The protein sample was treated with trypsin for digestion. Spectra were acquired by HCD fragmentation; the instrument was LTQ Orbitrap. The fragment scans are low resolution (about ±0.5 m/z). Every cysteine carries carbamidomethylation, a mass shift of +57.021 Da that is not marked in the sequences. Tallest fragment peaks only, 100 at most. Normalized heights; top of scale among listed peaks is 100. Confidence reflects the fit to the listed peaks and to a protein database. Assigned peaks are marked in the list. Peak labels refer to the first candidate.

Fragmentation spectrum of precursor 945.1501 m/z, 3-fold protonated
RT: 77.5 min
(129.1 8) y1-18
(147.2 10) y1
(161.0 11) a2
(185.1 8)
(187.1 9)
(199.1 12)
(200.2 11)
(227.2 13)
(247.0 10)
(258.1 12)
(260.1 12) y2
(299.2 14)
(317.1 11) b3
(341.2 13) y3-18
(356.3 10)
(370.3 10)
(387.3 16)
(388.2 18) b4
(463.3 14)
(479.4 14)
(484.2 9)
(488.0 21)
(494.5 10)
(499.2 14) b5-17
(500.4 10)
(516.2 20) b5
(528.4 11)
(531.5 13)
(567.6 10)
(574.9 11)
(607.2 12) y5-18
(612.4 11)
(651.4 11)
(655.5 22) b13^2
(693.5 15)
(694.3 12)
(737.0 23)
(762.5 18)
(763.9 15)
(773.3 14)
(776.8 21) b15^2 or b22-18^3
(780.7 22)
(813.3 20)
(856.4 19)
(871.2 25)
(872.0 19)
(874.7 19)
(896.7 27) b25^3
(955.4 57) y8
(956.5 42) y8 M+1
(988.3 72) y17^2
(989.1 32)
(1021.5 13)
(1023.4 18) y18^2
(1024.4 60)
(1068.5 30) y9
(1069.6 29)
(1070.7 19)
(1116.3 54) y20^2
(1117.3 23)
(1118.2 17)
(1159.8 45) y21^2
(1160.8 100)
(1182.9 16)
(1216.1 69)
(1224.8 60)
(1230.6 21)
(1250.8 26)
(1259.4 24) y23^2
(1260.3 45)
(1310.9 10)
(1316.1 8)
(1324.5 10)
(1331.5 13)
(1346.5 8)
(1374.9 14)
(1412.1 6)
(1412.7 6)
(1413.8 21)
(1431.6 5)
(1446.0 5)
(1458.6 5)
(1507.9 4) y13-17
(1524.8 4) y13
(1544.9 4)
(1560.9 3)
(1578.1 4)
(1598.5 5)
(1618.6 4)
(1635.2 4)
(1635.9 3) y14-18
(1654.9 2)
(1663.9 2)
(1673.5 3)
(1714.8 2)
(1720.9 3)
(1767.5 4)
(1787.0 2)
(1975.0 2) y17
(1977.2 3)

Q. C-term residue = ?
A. K (lysine).

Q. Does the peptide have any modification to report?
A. None.

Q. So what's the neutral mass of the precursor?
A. The calculation (m/z − 1.00728) × 3 returns 2832.428 Da.

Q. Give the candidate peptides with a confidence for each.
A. TSQAQSGQAPSHELETIITTQHEVLK
Assignment confidence: 0.99

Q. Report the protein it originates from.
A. Protein ERGIC-53 precursor (lman1, A0AB13A3S9), residues 367 to 392.

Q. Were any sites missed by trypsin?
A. None were missed.

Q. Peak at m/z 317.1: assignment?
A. At m/z 317.1 the ion is b3, which denotes the first 3 residues (TSQ), charge 1+.

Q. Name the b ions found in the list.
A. b3, b4, b5, b13 and b25.